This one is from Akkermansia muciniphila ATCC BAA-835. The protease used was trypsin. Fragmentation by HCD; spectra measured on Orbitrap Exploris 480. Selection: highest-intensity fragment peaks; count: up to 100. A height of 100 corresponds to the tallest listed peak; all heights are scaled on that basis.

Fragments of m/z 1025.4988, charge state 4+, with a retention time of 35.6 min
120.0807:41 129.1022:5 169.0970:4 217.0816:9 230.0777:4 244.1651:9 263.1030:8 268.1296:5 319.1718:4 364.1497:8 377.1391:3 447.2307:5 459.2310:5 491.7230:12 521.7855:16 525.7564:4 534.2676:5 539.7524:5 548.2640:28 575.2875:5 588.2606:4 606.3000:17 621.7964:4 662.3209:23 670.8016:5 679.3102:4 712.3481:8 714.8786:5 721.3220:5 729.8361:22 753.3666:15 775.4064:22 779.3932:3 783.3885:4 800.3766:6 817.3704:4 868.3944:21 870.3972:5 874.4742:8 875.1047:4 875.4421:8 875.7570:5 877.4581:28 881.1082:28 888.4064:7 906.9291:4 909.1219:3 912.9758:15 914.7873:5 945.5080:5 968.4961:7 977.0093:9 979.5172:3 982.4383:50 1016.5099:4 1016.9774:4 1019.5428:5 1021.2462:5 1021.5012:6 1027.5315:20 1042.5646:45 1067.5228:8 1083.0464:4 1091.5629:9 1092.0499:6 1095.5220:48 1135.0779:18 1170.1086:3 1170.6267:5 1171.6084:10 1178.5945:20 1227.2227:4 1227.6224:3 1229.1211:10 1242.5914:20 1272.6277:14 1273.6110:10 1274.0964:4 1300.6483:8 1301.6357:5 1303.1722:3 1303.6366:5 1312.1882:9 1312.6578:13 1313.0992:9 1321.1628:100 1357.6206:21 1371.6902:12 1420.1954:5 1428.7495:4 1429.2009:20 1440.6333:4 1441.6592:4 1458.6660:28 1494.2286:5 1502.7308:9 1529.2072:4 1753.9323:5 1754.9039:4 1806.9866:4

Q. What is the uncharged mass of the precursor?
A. The m/z less the proton mass (1.00728), all multiplied by 4, is 4097.966 Da.

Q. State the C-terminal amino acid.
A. That is arginine (R).

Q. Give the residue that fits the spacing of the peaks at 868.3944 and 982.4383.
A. Delta = 114.0439; match: asparagine (N) (residue mass 114.0429).

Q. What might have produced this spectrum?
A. RTNSFFDNLFDTPSTSSQTQAPVEKEEPAVLSQQSGR
ID confidence: 0.99
Lower-ranked matches: none found

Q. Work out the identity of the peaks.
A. 319.1718 is y3, 447.2307 is y4, 575.2875 is y5, 662.3209 is y6, 775.4064 is y7, 874.4742 is y8, 945.5080 is y9, 1042.5646 is y10, 521.7855 is y10²⁺, 1171.6084 is y11, 1300.6483 is y12, 1428.7495 is y13, 714.8786 is y13²⁺, 779.3932 is y14²⁺, 877.4581 is y16²⁺, 912.9758 is y17²⁺, 977.0093 is y18²⁺, 1027.5315 is y19²⁺, 1091.5629 is y20²⁺, 1135.0779 is y21²⁺, 1178.5945 is y22²⁺, 1229.1211 is y23²⁺, 1272.6277 is y24²⁺, 1321.1628 is y25²⁺, 881.1082 is y25³⁺, 1371.6902 is y26²⁺, 914.7873 is y26³⁺, 1429.2009 is y27²⁺, 1502.7308 is y28²⁺, 459.2310 is b4, 606.3000 is b5, 753.3666 is b6, 868.3944 is b7, 982.4383 is b8, 491.7230 is b8²⁺, 1095.5220 is b9, 548.2640 is b9²⁺, 1242.5914 is b10, 621.7964 is b10²⁺, 1357.6206 is b11, 679.3102 is b11²⁺, 1458.6660 is b12, 729.8361 is b12²⁺, 1529.2072 is b27²⁺, 968.4961 is y18-NH3²⁺, 1083.0464 is y20-NH3²⁺, 1312.6578 is y25-NH3²⁺, 1420.1954 is y27-H2O²⁺, 1494.2286 is y28-NH3²⁺, 539.7524 is b9-NH3²⁺, 670.8016 is b11-NH3²⁺, 721.3220 is b12-NH3²⁺, 1067.5228 is a9, 1021.2462 is parent-NH3⁴⁺, 169.0970 is internal AP, 217.0816 is internal DT, 230.0777 is internal DN, 263.1030 is internal FD, 364.1497 is internal FDT, 588.2606 is internal PSTSSQ, 712.3481 is internal PVEKEE, 120.0807 is Imm-F, 1021.5012 is parent-NH3⁴⁺ iso1

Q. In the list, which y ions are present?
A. y3, y4, y5, y6, y7, y8, y9, y10, y11, y12, y13, y14, y16, y17, y18, y19, y20, y21, y22, y23, y24, y25, y26, y27 and y28.

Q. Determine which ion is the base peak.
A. Ion: y25²⁺. m/z: 1321.1628. Corresponds to the last 25 residues (PSTSSQTQAPVEKEEPAVLSQQSGR), charge 2+.

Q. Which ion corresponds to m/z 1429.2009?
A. Assignment for m/z 1429.2009: y27²⁺, i.e. the last 27 residues (DTPSTSSQTQAPVEKEEPAVLSQQSGR), charge 2+.